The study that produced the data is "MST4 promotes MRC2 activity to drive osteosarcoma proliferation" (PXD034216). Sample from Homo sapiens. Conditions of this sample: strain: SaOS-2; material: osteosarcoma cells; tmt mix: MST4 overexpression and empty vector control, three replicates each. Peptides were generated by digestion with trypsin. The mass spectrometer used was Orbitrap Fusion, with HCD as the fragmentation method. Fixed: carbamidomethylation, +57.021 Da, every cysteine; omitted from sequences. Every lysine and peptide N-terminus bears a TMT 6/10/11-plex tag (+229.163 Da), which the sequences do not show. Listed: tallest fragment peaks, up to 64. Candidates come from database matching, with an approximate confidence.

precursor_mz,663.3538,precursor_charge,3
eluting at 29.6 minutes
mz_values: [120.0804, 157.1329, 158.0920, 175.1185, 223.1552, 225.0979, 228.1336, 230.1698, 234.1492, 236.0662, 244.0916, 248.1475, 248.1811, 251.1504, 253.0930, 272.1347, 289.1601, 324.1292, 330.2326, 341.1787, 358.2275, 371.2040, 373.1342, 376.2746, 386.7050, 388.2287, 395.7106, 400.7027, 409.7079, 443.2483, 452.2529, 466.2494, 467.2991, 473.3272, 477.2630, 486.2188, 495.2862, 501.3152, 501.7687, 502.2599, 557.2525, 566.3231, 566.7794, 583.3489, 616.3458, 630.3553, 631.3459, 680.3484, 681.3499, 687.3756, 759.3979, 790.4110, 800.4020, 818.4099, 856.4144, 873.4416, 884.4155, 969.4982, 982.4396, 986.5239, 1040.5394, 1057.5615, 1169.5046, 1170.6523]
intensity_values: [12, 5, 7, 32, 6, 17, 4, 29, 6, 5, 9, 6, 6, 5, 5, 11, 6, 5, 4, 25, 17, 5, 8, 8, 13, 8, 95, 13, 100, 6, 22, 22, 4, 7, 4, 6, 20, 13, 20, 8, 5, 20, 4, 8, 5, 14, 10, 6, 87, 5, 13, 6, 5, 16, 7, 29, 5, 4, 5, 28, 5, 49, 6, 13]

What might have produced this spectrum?
QHADHLALNEEIVNR
Confidence in the match: very high

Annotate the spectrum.
- 158.0920: y1-NH3
- 175.1185: y1
- 223.1552: internal HL-CO
- 225.0979: internal DH-CO
- 228.1336: internal LN
- 230.1698: intact tag
- 244.0916: internal NE
- 248.1475: b2^2
- 251.1504: internal HL
- 253.0930: internal DH
- 272.1347: y2-NH3
- 289.1601: y2
- 324.1292: internal HAD
- 330.2326: a1
- 341.1787: b4^2
- 358.2275: b1
- 371.2040: y3-NH3
- 373.1342: internal NEE
- 388.2287: y3
- 400.7027: b5-H2O^2
- 409.7079: b5^2
- 466.2494: b6^2
- 486.2188: internal LNEE
- 495.2862: b2
- 501.3152: y4
- 501.7687: b7^2
- 566.3231: b3
- 630.3553: y5
- 681.3499: b4
- 759.3979: y6
- 790.4110: a5
- 800.4020: b5-H2O
- 818.4099: b5
- 856.4144: y7-NH3
- 873.4416: y7
- 969.4982: y8-NH3
- 986.5239: y8
- 1040.5394: y9-NH3
- 1057.5615: y9
- 1170.6523: y10